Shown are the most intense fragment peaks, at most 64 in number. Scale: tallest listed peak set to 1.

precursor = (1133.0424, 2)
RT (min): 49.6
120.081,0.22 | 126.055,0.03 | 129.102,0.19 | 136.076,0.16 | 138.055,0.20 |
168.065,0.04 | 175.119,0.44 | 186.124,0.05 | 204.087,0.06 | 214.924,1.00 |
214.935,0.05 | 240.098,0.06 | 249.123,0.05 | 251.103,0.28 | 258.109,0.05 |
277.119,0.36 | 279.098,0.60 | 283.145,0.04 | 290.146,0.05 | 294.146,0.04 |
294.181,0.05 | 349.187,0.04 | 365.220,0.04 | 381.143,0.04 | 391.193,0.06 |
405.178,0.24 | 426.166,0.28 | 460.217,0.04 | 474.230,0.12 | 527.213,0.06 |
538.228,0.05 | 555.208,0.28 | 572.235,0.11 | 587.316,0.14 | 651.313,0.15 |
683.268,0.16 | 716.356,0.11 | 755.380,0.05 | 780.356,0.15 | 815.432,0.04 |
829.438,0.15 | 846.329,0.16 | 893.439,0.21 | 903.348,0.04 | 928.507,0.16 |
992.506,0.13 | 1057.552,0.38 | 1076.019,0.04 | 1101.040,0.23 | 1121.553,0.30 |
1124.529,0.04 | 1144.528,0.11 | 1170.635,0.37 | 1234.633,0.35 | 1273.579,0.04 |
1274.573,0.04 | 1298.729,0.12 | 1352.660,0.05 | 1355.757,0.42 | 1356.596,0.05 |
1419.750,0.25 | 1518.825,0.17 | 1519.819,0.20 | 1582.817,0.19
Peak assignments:
175.12  y1 +R
290.15  y2 +D
391.19  y3 +T
538.23  y4 +M(ox)
651.31  y5 +I
780.36  y6 +E
893.44  y7 +I
992.51  y8 +V
1121.55  y9 +E
1234.63  y10 +I
1419.75  y12 +GK
1582.82  y13 +Y
279.10  b2 +DY
426.17  b3 +F
555.21  b4 +E
683.27  b5 +Q
846.33  b6 +Y
903.35  b7 +G
1144.53  b9 +KI
1273.58  b10 +E
474.23  y4-64
587.32  y5-64
716.36  y6-64
829.44  y7-64
928.51  y8-64
1057.55  y9-64
1170.64  y10-64
1298.73  y11-64
1355.76  y12-64
1518.83  y13-64
251.10  a2
527.21  a4
1101.04  parent-64^2
1124.53  parent-17^2
186.12  internal GK
240.10  internal EQ-18
249.12  internal FE-28
258.11  internal EQ
277.12  internal FE
349.19  internal YGK
405.18  internal FEQ
120.08  immonium F
136.08  immonium Y
1274.57  b10 iso1
1519.82  y13-64 iso1
Sequences that fit:
1. DYFEQYGKIEVIEIM(ox)TDR (99%)
Modifications: oxidation on M15
Mass error: +1.4 ppm
Cleavages seen: 16 of 17
Precursor neutral mass: 2264.070 Da
Stretches of unproven order: D1-Y2

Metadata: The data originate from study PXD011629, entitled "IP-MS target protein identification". Conditions of this sample: material: SDS-PAGE gel band of immunoprecipitate; treatment: immunoprecipitation with monoclonal antibody; extract: antibody pull-down, in-gel digest. For digestion, trypsin was used. Ions fragmented via HCD.